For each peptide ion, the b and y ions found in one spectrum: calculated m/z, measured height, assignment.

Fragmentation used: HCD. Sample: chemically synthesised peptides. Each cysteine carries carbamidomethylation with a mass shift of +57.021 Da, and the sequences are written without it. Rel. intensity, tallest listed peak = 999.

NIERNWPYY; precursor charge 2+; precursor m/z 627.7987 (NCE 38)
182.081 322 y(1)
228.134 187 b(2)
257.143 9 b(4)²⁺
345.145 272 y(2)
357.177 41 b(3)
407.204 46 b(6)²⁺
442.197 219 y(3)
455.730 23 b(7)²⁺
513.278 368 b(4)
627.321 999 b(5)
813.400 827 b(6)
898.421 107 y(6)
910.453 20 b(7)
1027.463 381 y(7)
1073.516 67 b(8)
1140.547 22 y(8)

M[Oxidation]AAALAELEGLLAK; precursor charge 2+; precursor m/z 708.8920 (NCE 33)
147.113 80 y(1)
218.150 128 y(2)
219.080 999 b(2)
290.117 850 b(3)
331.234 162 y(3)
361.154 541 b(4)
444.318 53 y(4)
474.238 127 b(5)
501.340 260 y(5)
545.275 51 b(6)
630.382 151 y(6)
674.318 29 b(7)
743.466 199 y(7)
872.509 285 y(8)
943.546 667 y(9)
973.466 14 b(10)
1056.630 382 y(10)
1127.667 387 y(11)
1198.704 250 y(12)
1269.741 42 y(13)

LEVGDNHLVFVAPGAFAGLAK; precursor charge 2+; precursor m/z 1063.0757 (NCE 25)
218.150 94 y(2)
388.255 238 y(4)
459.293 65 y(5)
606.361 108 y(6)
765.353 320 b(7)
806.454 288 y(16)²⁺
831.472 989 y(9)
878.437 611 b(8)
892.478 457 y(18)²⁺
897.962 215 b(18)²⁺
902.509 884 y(10)
942.012 666 y(19)²⁺
977.505 999 b(9)
990.023 94 b(20)²⁺
1001.578 359 y(11)
1124.573 443 b(10)
1148.646 921 y(12)
1223.642 820 b(11)
1247.715 680 y(13)
1294.679 830 b(12)
1360.799 369 y(14)
1497.858 105 y(15)
1908.001 81 b(19)

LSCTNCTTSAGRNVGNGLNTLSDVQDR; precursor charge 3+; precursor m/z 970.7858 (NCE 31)
175.119 632 y(1)
201.123 198 b(2)
290.146 59 y(2)
361.154 151 b(3)
418.204 139 y(3)
462.202 52 b(4)
517.273 814 y(4)
576.245 230 b(5)
632.300 228 y(5)
712.306 79 b(13)²⁺
719.332 988 y(6)
736.275 70 b(6)
761.840 66 b(14)²⁺
832.416 492 y(7)
907.959 221 y(17)²⁺
933.464 599 y(8)
943.477 208 y(18)²⁺
986.993 290 y(19)²⁺
1037.517 342 y(20)²⁺
1047.506 813 y(9)
1088.041 315 y(21)²⁺
1217.612 999 y(11)
1225.078 205 y(23)²⁺
1275.602 196 y(24)²⁺
1388.676 137 y(13)

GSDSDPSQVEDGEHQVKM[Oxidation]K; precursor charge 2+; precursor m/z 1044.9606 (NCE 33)
260.088 33 b(3)
294.148 205 y(2)
347.120 35 b(4)
422.243 197 y(3)
462.147 117 b(5)
521.312 115 y(4)
646.231 69 b(7)
649.370 77 y(5)
774.290 119 b(8)
786.429 143 y(6)
814.391 999 y(14)²⁺
871.904 71 y(15)²⁺
873.358 130 b(9)
915.420 79 y(16)²⁺
972.493 277 y(8)
1087.520 125 y(9)
1117.428 43 b(11)
1216.563 206 y(10)
1315.631 145 y(11)

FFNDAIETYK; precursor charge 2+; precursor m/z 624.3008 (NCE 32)
147.113 89 y(1)
295.144 260 b(2)
310.176 124 y(2)
327.179 5 y(5)²⁺
409.187 44 b(3)
411.224 276 y(3)
524.214 34 b(4)
540.266 300 y(4)
550.767 20 y(9)²⁺
595.251 12 b(5)
653.350 228 y(5)
708.335 5 b(6)
724.388 284 y(6)
837.378 3 b(7)
839.415 305 y(7)
953.457 999 y(8)
1100.526 207 y(9)

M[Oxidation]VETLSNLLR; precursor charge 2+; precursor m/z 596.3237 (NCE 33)
175.119 117 y(1)
247.111 419 b(2)
288.203 62 y(2)
376.154 242 b(3)
401.287 38 y(3)
408.751 4 y(7)²⁺
477.201 52 b(4)
515.330 89 y(4)
590.285 7 b(5)
602.362 461 y(5)
677.317 4 b(6)
715.446 265 y(6)
816.494 615 y(7)
904.444 6 b(8)
945.536 999 y(8)
1044.605 108 y(9)

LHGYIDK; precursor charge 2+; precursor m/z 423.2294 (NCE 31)
147.113 711 y(1)
251.150 140 b(2)
262.140 398 y(2)
308.172 633 b(3)
366.687 999 y(6)²⁺
375.224 247 y(3)
471.235 329 b(4)
538.287 789 y(4)
584.319 80 b(5)
699.346 219 b(6)
732.367 725 y(6)

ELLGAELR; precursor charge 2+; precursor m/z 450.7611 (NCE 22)
175.119 32 y(1)
243.134 311 b(2)
244.645 3 y(4)²⁺
273.156 10 y(5)²⁺
288.203 93 y(2)
329.698 489 y(6)²⁺
356.218 35 b(3)
386.240 19 y(7)²⁺
413.239 7 b(4)
417.246 218 y(3)
484.277 5 b(5)
488.283 159 y(4)
545.304 999 y(5)
613.319 2 b(6)
658.388 467 y(6)
771.472 6 y(7)

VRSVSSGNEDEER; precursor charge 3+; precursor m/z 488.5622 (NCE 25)
172.108 1 b(3)²⁺
175.119 156 y(1)
217.106 9 y(3)²⁺
221.642 15 b(4)²⁺
256.177 42 b(2)
265.158 80 b(5)²⁺
274.619 27 y(4)²⁺
304.162 279 y(2)
308.674 20 b(6)²⁺
337.185 37 b(7)²⁺
339.140 33 y(5)²⁺
343.209 42 b(3)
394.206 98 b(8)²⁺
396.162 108 y(6)²⁺
424.673 35 y(7)²⁺
433.204 550 y(3)
442.277 435 b(4)
458.728 197 b(9)²⁺
468.189 38 y(8)²⁺
511.705 12 y(9)²⁺
516.241 27 b(10)²⁺
529.309 423 b(5)
548.231 999 y(4)
580.763 5 b(11)²⁺
604.755 4 y(11)²⁺
616.341 322 b(6)
673.363 493 b(7)
677.274 456 y(5)
682.805 5 y(12)²⁺
787.406 261 b(8)
791.317 131 y(6)
848.338 68 y(7)
916.448 16 b(9)
935.370 25 y(8)
1022.402 7 y(9)
1031.475 5 b(10)

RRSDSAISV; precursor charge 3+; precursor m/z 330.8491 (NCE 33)
118.086 359 y(1)
205.118 144 y(2)
258.138 999 b(4)²⁺
301.654 578 b(5)²⁺
337.172 389 b(6)²⁺

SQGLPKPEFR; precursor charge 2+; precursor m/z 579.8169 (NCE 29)
175.119 81 y(1)
216.098 243 b(2)
273.119 595 b(3)
322.187 183 y(2)
386.203 87 b(4)
387.219 118 y(6)²⁺
443.761 27 y(7)²⁺
472.272 129 y(8)²⁺
536.301 27 y(9)²⁺
548.283 197 y(4)
676.378 33 y(5)
773.430 999 y(6)
837.446 37 b(8)
886.515 32 y(7)
943.536 214 y(8)

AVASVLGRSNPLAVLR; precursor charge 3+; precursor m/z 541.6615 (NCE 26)
171.113 165 b(2)
175.119 10 y(1)
242.150 48 b(3)
288.203 4 y(2)
329.182 29 b(4)
334.726 35 y(6)²⁺
377.732 2 b(8)²⁺
387.271 11 y(3)
428.250 16 b(5)
458.309 57 y(4)
478.270 6 b(10)²⁺
513.314 11 y(9)²⁺
526.796 5 b(11)²⁺
541.825 294 y(10)²⁺
571.393 13 y(5)
583.338 2 b(12)²⁺
598.356 359 b(7)
598.367 359 y(11)²⁺
647.901 140 y(12)²⁺
668.445 42 y(6)
691.417 330 y(13)²⁺
726.936 999 y(14)²⁺
754.457 2 b(8)
776.470 12 y(15)²⁺
782.488 3 y(7)
841.489 1 b(9)
869.520 7 y(8)
955.532 27 b(10)